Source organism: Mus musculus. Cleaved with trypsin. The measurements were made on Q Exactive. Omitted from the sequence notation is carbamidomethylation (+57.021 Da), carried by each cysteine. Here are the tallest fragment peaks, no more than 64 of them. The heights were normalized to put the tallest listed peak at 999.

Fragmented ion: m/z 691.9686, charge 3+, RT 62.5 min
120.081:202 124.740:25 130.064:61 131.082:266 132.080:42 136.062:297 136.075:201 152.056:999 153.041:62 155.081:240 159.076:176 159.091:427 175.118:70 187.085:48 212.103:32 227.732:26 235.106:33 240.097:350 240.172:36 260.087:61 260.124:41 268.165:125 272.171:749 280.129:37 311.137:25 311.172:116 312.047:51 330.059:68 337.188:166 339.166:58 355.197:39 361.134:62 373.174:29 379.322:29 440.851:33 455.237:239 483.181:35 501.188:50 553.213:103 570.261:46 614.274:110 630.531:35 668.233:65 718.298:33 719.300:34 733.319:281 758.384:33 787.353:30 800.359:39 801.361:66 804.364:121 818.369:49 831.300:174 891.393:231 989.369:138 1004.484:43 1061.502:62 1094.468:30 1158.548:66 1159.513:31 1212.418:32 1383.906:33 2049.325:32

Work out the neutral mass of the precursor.
2072.884 Da = 3 × (m/z − 1.00728).

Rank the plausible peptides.
1) SATSGDIWPGLSAYDNS[Phospho]PR | firm, 99%

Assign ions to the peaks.
131.082: a2, 136.075: immonium Y, 155.081: int(PG), 159.076: b2, 159.091: immonium W, 175.118: y1, 235.106: int(AY), 260.087: int(SGD), 260.124: b3, 268.165: int(PGL), 272.171: y2, 355.197: int(PGLS), 361.134: int(TSGD), 455.237: y4-H3PO4, 501.188: b6-H2O, 553.213: y4, 570.261: y5-H3PO4, 614.274: b7-H2O, 668.233: y5, 733.319: y6-H3PO4, 800.359: b8-H2O, 804.364: y7-H3PO4, 818.369: b8, 831.300: y6, 891.393: y8-H3PO4, 989.369: y8, 1004.484: y9-H3PO4, 1061.502: y10-H3PO4, 1158.548: y11-H3PO4

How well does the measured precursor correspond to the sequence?
0.0 ppm, based on a calculated m/z of 691.9686.